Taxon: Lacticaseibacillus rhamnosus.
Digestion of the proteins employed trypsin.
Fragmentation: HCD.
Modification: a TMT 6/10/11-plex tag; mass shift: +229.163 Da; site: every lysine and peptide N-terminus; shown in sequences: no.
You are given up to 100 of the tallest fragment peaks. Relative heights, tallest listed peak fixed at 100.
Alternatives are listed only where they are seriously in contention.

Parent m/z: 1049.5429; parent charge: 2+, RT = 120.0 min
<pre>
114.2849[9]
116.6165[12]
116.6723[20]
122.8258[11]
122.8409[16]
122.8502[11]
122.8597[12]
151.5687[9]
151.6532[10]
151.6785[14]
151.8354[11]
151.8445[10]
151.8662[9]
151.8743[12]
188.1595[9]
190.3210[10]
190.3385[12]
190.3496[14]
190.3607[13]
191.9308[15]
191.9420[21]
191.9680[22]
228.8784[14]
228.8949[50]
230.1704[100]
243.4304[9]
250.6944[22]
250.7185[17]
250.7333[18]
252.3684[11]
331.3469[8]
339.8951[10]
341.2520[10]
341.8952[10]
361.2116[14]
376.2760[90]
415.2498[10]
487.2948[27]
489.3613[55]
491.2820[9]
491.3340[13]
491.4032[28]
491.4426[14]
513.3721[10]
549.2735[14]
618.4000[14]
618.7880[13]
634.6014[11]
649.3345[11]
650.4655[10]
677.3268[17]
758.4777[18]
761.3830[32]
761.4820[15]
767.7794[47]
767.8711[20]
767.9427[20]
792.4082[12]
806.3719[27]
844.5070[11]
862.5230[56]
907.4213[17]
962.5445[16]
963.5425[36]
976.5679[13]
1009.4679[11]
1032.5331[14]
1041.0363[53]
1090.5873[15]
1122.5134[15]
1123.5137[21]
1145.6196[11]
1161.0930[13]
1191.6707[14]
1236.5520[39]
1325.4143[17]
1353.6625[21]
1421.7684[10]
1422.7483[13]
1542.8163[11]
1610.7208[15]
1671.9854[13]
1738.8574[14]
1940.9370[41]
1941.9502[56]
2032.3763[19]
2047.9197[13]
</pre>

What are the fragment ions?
{"376.28": "y1 +K", "489.36": "y2 +L", "618.40": "y3 +E", "862.52": "y5 +PF", "976.57": "y6 +N", "1191.67": "y8 +TN", "361.21": "b1 +M", "549.27": "b3 +GM", "677.33": "b4 +Q", "806.37": "b5 +E", "907.42": "b6 +T", "1122.51": "b8 +TN", "1236.55": "b9 +N", "844.51": "y5-H2O", "649.33": "a4", "1041.04": "parent-NH3^2", "230.17": "intact tag"}

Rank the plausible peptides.
MGMQETTNNPFELK
Est. probability: 99%

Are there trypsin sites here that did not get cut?
No.